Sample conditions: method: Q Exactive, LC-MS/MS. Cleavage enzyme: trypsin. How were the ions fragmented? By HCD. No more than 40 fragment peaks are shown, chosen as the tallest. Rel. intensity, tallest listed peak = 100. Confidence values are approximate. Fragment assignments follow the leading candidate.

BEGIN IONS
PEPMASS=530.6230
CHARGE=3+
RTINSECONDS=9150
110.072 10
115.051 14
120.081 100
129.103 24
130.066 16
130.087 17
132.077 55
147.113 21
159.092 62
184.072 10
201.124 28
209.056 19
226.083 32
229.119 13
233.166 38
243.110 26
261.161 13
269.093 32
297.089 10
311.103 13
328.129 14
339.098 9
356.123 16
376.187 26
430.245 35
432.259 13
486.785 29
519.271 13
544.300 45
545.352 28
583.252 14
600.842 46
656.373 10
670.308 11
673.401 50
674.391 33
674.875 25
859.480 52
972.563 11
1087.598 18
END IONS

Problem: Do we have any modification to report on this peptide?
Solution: No.

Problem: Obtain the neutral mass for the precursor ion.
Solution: 1588.847 Da; that is (m/z − 1.00728) times 3.

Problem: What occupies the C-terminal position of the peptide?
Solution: K = lysine.

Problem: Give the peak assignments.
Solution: 120.081 imm F; 159.092 imm W; 859.480 y6; 673.401 y5; 600.842 y9^2+; 544.300 y8^2+; 233.166 internal FL-CO; 430.245 y6^2+; 226.083 b2-NH3; 486.785 y7^2+; 201.124 internal LD-CO; 243.110 b2; 376.187 internal FLD; 129.103 y1-H2O; 147.113 y1; 1087.598 y8; 130.087 y1-NH3; 432.259 y3; 261.161 internal FL; 229.119 internal LD; 972.563 y7; 656.373 y5-NH3

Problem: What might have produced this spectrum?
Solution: NQFLDIWQLREK (prob. 99%)

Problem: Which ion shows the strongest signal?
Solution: Peak at m/z 120.081, assigned imm F: the immonium ion of phenylalanine.

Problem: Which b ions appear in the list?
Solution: b2.

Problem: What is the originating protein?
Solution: E3 ubiquitin-protein ligase RNF213 (RNF213, Q63HN8), residues 1114 to 1125.